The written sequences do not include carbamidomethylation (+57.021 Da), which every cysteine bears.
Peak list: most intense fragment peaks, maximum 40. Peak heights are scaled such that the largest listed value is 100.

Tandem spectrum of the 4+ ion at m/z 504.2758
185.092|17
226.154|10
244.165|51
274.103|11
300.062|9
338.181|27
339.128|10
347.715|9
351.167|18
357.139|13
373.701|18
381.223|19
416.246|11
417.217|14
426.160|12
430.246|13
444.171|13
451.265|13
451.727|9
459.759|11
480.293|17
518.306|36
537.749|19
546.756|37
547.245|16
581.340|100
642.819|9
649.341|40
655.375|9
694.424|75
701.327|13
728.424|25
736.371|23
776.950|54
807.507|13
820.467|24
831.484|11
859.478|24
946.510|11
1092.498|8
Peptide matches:
  GDTTSPSRPPGGPIITVHPK	very strong
Calculated mass: 2013.0643 Da
Precursor error: +4.8 ppm
Share of listed intensity explained: 67%
Bond coverage: 10 of 19
Ion assignments: 581.340 [y(5)], 694.424 [y(6)], 776.950 [y(15)++], 244.165 [y(2)], 546.756 [b(12)-H2O++], 518.306 [y(15)+++], 338.181 [int(TVH)], 728.424 [y(14)++], 820.467 [y(16)++], 381.223 [y(3)], 480.293 [y(4)], 185.092 [int(SP)], 547.245 [b(12)-NH3++], 451.265 [int(ITVH)], 807.507 [y(7)], 357.139 [b(4)-H2O], 444.171 [b(5)-H2O], 274.103 [b(3)], 226.154 [y(2)-H2O], 347.715 [y(6)++], 1092.498 [b(12)-H2O]

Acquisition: Species of origin: Homo sapiens. The study asks which proteins released by acute myeloid leukemia blasts, as soluble secretome or in extracellular vesicles such as exosomes, might mediate apoptosis resistance in the bone marrow microenvironment. This part holds Q Exactive runs of AML exosome preparations. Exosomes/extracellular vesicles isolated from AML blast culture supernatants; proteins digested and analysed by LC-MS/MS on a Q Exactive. Recorded for this sample: material: exosomes (extracellular vesicles) from AML blasts; clinical group: acute myeloid leukemia; method: LC-MS/MS, Q Exactive. The proteins had been digested by trypsin. Fragmented using HCD.